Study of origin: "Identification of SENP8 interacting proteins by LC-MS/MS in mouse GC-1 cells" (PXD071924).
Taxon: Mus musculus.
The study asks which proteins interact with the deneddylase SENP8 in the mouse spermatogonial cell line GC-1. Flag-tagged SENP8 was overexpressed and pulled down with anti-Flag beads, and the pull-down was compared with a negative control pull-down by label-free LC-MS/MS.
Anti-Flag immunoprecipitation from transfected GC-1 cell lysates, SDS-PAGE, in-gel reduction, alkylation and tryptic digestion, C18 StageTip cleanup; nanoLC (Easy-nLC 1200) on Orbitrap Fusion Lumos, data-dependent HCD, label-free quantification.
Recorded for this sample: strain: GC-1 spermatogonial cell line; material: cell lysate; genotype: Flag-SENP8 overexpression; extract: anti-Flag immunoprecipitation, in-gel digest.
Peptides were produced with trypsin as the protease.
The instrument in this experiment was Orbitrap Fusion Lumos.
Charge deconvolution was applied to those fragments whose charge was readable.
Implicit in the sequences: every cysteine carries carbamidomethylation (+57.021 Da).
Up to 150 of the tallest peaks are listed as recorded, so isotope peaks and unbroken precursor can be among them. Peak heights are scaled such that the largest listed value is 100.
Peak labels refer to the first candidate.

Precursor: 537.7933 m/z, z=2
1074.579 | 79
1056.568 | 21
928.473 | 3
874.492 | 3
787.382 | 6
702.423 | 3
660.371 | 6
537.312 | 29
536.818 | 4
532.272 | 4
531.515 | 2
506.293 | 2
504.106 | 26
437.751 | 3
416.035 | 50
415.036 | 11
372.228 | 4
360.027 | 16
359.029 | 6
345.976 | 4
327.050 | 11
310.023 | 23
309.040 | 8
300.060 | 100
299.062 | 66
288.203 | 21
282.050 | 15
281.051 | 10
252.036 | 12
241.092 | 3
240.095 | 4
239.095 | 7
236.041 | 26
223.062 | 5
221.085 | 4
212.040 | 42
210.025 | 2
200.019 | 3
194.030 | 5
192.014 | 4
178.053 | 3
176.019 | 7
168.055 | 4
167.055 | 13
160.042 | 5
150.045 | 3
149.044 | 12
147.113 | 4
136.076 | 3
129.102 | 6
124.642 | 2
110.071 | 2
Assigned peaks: 288.203 y2 +LR, 532.272 y4 +ED, 660.371 y5 +K, 874.492 y7 +TL, 437.751 y7^2+, 787.382 b7, 1074.579 precursor
Candidate peptides: {"EATLKEDLR": 0.90}
Formula: C45H79N13O17
Monoisotopic mass: 1073.5717 Da
Precursor error: +0.3 ppm
Intensity explained: 17%
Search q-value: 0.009
Order taken from the database: E1-A2, T3-L4, E6-D7, L8-R9